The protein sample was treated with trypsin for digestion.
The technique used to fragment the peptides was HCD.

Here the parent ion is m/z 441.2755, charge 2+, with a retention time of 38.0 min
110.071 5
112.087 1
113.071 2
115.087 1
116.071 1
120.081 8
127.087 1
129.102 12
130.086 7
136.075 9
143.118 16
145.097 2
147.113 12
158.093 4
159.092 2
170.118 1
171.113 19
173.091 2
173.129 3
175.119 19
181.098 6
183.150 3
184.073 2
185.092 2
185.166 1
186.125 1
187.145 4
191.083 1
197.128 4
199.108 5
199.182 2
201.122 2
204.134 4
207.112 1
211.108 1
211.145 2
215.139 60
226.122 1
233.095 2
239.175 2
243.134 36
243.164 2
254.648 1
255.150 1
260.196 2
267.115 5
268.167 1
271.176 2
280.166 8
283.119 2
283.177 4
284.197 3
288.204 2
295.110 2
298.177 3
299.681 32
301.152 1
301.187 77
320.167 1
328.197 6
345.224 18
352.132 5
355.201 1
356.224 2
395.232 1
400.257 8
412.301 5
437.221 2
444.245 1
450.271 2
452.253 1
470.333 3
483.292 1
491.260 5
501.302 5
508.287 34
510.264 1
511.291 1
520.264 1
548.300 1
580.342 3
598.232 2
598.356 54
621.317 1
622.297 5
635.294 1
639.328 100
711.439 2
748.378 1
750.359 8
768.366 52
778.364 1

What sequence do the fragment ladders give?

In neutral form, the 2+ precursor at m/z 441.2755 has a mass of 880.536 Da.

y ions, from the C-terminus, starting at water plus a proton (19.018):
y1 147.113: +128.095 = K
y2 204.134: +57.021 = G
y3 301.187: +97.053 = P
y4 400.257: +99.070 = V
y5 501.302: +101.045 = T
y6 598.356: +97.054 = P
y7 711.439: +113.083 = L/I
End of the y ladder to MH+: 170.10 = a gap that fits A + V, or G + L/I (order open)

Reading the b ions from the N-terminus, with a proton (1.007) as the start:
b2 171.113: +170.106 = a gap that fits A + V, or G + L/I (order open)
b3 284.197: +113.084 = L/I

Together the steps give [170.106 Da]LPTVPGK, with each open stretch written as its mass. L is written for L/I.

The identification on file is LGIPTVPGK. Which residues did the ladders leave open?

The gap of 170.106 is LG, calculated 170.106.
Its calculated mass is 880.538 Da, and the precursor gives 880.536.

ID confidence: firm
Fragment matches:
- y1-H2O, 129.102
- y1-NH3, 130.086
- a2, 143.118
- y1, 147.113
- b2, 171.113
- y2-H2O, 186.125
- y2, 204.134
- int(GIP), 268.167
- int(PTV-H2O), 280.166
- y3-H2O, 283.177
- b3, 284.197
- int(PTV), 298.177
- y6++, 299.681
- y3, 301.187
- y7++, 356.224
- int(PTVP), 395.232
- y4, 400.257
- int(PTVPG), 452.253
- y5-H2O, 483.292
- y5, 501.302
- y6-H2O, 580.342
- y6, 598.356
- y7, 711.439